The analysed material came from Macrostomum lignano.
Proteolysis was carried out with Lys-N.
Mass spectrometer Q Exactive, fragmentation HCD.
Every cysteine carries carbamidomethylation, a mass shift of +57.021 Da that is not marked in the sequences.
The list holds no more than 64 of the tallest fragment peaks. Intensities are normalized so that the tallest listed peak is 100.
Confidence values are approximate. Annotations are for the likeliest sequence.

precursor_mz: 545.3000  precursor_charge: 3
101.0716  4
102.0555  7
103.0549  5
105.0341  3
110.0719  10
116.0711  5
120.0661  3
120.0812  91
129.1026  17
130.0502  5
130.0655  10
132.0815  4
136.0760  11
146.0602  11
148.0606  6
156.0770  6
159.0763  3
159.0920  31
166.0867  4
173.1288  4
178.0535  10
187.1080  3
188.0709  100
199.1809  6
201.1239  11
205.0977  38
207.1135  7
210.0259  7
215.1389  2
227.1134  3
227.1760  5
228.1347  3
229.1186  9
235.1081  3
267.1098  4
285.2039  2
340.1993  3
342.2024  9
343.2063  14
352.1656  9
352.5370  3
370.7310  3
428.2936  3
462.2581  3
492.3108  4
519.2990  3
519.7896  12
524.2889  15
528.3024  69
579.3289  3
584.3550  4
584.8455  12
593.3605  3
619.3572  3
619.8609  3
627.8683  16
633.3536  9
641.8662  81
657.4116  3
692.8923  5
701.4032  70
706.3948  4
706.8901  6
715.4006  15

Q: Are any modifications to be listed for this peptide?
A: Negative.

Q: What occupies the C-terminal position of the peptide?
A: Tryptophan, i.e. W.

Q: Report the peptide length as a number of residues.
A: Its length is 13 residues.

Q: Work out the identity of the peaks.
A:
  102.0555 immonium E
  120.0812 immonium F
  159.0920 immonium W
  173.1288 int VT-CO
  201.1239 int VT
  205.0977 y1
  228.1347 int IN
  229.1186 int DI
  285.2039 b2
  352.1656 y2
  370.7310 b6^2+
  519.2990 b9-H2O^2+
  519.7896 b9-NH3^2+
  528.3024 b9^2+
  584.3550 b5
  584.8455 b10^2+
  633.3536 b11-NH3^2+
  641.8662 b11^2+
  706.3948 b12-H2O^2+
  706.8901 b12-NH3^2+
  715.4006 b12^2+

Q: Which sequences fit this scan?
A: KRLGERVTDINFW
ID confidence: confident

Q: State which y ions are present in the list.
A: y1 and y2.

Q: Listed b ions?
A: b2, b5, b6, b9, b10, b11 and b12.

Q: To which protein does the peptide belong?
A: Tektin (A0A1I8GGS5), residues 314 to 326; it is shared, with other genes numbering 3.

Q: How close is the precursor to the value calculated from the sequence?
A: Taking 545.2985 as the calculated m/z, the error equals +2.8 ppm.